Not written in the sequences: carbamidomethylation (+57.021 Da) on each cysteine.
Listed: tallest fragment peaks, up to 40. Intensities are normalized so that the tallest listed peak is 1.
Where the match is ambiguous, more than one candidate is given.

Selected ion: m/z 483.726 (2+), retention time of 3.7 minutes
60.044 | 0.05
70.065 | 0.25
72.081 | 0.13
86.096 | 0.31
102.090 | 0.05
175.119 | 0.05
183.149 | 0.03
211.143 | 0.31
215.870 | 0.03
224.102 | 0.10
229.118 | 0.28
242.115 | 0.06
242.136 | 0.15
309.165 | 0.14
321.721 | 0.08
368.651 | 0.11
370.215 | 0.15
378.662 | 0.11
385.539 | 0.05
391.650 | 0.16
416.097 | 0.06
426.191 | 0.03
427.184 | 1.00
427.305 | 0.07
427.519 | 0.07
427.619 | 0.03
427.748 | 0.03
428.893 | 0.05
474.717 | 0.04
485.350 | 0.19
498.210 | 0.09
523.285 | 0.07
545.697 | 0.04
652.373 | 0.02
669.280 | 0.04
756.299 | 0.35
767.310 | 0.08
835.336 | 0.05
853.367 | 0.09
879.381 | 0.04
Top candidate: LPSGNCYR
Match confidence: very strong, 98%
Modifications: only the fixed ones | Chemical formula: C40H63N13O13S | Intensity explained: 58% | Bond coverage: 5 of 7 | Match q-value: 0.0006 | Organism: Equus caballus | Order not shown by the fragments: G4-N5, C6-Y7
Fragment assignments:
- imm. S, 60.044
- imm. P, 70.065
- imm. L/I, 86.096
- y1, 175.119
- a2, 183.149
- b2, 211.143
- int PSG-H2O, 224.102
- int PSG, 242.115
- y6^2, 378.662
- y7^2, 427.184
- precursor-H2O^2, 474.717
- y3, 498.210
- y5, 669.280
- y6, 756.299
- y7-H2O, 835.336
- y7, 853.367

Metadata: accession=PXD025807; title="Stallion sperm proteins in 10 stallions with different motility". Taxon: Equus caballus. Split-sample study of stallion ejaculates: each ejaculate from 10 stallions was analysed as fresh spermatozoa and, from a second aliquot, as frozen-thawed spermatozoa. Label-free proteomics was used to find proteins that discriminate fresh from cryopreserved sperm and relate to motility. Recorded for this sample: material: spermatozoa; method: reversed-phase UHPLC, positive ESI, Q-TOF, auto MS/MS, label-free. The peptides result from digestion with trypsin. For these spectra the fragmentation method was CID.